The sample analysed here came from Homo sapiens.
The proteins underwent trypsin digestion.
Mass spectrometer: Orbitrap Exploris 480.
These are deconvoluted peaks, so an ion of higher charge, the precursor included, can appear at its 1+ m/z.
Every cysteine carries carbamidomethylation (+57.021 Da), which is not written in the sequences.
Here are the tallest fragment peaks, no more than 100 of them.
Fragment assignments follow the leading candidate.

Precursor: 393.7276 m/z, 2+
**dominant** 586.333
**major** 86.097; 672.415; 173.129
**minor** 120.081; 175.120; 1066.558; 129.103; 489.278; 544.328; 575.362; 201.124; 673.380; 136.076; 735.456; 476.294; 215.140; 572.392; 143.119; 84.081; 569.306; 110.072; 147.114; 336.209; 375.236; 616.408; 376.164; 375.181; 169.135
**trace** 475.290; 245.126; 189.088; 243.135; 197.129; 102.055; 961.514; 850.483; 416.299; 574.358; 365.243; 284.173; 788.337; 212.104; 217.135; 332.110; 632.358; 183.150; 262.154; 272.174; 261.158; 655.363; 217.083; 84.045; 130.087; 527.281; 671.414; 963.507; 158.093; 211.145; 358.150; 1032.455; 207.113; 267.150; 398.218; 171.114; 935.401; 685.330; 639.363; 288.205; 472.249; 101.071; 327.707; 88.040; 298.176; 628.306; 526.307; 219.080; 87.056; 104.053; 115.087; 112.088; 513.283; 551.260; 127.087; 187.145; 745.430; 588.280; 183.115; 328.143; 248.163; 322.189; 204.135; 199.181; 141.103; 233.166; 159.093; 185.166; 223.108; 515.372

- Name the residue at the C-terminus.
  The residue is arginine (R).

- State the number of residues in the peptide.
  7 residues.

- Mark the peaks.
  - 175.12: y1 +R
- 262.15: y2 +S
- 375.24: y3 +L
- 489.28: y4 +N
- 586.33: y5 +P
- 201.12: b2 +SL
- 298.18: b3 +P
- 158.09: y1-NH3
- 245.13: y2-NH3
- 472.25: y4-NH3
- 569.31: y5-NH3
- 183.12: b2-H2O
- 173.13: a2
- 183.15: LP-CO internal
- 211.15: LP internal
- 212.10: PN internal
- 86.10: Imm-L/I
- 87.06: Imm-N
- 112.09: Imm-R-NH3

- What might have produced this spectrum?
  {"SLPNLSR": "98%"}

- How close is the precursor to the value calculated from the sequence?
  We calculate m/z 393.7271, so the error is +1.4 ppm.

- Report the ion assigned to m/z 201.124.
  m/z 201.124 is labelled b2, which refers to the first 2 residues (SL), charge 1+.